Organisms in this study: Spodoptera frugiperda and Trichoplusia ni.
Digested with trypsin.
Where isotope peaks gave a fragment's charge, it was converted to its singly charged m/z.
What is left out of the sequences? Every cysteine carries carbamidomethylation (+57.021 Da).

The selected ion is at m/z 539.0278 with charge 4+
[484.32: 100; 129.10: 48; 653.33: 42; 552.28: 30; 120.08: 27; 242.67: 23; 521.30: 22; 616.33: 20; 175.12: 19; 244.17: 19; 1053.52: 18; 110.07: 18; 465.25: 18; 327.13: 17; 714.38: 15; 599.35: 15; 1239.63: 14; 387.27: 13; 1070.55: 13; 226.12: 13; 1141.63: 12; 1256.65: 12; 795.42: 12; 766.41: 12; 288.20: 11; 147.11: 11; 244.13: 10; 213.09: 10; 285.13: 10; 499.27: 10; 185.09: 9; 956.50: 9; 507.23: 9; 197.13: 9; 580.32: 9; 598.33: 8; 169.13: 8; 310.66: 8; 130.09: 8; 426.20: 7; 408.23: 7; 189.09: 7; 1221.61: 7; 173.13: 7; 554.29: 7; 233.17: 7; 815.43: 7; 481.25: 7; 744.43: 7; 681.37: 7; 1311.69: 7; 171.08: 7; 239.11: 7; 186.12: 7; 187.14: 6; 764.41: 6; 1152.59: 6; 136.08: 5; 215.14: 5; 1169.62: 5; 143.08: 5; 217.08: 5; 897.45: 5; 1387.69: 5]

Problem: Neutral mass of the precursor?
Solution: A neutral mass of 2152.082 Da follows from (m/z − 1.00728) × 4.

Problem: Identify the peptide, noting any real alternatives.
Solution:
  KGETTVKPDNVSMITSGFNK (0.99)

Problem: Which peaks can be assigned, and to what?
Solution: imm F = 120.08 | y(1)-H2O = 129.10 | y(1)-NH3 = 130.09 | y(1) = 147.11 | b(2) = 186.12 | y(2)-NH3 = 244.13 | int PDN = 327.13 | y(3) = 408.23 | int PDNV = 426.20 | y(4) = 465.25 | y(5) = 552.28 | b(6)-H2O = 598.33 | b(6) = 616.33 | y(6) = 653.33 | b(7) = 744.43 | y(7) = 766.41 | y(8) = 897.45 | b(9) = 956.50 | b(10)-NH3 = 1053.52 | b(10) = 1070.55 | a(11) = 1141.63 | b(11)-NH3 = 1152.59 | b(11) = 1169.62 | b(12)-NH3 = 1239.63 | b(12) = 1256.65 | b(13) = 1387.69

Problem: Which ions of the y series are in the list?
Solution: y1, y3, y4, y5, y6, y7 and y8.

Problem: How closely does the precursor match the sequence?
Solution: m/z calculated: 539.0281. Resulting error: -0.6 ppm.